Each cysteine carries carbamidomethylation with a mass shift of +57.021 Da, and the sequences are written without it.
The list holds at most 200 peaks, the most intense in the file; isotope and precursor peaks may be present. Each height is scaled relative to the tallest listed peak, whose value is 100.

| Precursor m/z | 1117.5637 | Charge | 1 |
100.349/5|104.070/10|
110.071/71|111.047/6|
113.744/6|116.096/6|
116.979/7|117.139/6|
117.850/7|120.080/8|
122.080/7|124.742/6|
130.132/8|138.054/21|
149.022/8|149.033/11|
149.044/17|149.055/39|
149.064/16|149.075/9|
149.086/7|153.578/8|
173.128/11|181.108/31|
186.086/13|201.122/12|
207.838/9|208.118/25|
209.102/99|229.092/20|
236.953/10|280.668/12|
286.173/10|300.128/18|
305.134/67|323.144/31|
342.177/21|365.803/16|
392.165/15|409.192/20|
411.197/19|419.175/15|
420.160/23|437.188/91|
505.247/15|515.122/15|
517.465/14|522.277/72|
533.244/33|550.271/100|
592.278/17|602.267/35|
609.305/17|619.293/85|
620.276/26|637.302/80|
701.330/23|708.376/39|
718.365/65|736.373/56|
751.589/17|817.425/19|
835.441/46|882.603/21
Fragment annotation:
mz,ion
209.102,b2+ +HA
323.144,b3+ +N
437.188,b4+ +N
550.271,b5+ +L
637.302,b6+ +S
736.373,b7+ +V
835.441,b8+ +V
533.244,b5-NH3+
619.293,b6-H2O+
620.276,b6-NH3+
718.365,b7-H2O+
817.425,b8-H2O+
181.108,a2+
409.192,a4+
522.277,a5+
609.305,a6+
708.376,a7+
173.128,LS-CO internal
186.086,AN internal
201.122,LS internal
229.092,NN internal
286.173,SVV internal
300.128,ANN internal
342.177,NNL internal
110.071,Imm-H
Assignment: HANNLSVVTY, confident, 99%
Monoisotopic mass: 1116.5564 Da; Intensity explained: 65%; Bond coverage: 7 of 9; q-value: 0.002; Protein: Protein ILRUN (ILRUN, Q9H6K1); Location: 276-285; Observed mass: 1116.556 Da; Residues the ladder does not order: H1-A2, T9-Y10

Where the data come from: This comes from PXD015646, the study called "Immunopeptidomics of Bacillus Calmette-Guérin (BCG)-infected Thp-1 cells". Conditions of this sample: organism: Homo sapiens infected with Mycobacterium bovis BCG; strain: THP-1; material: macrophage-like cells (PMA-differentiated); treatment: infection with BCG-GFP; extract: HLA class I-bound peptides (W6/32 immunoprecipitation); fraction: pooled odd HPLC fractions. Prep note: protease digestion skipped. Mass spectrometer: Orbitrap Fusion Lumos.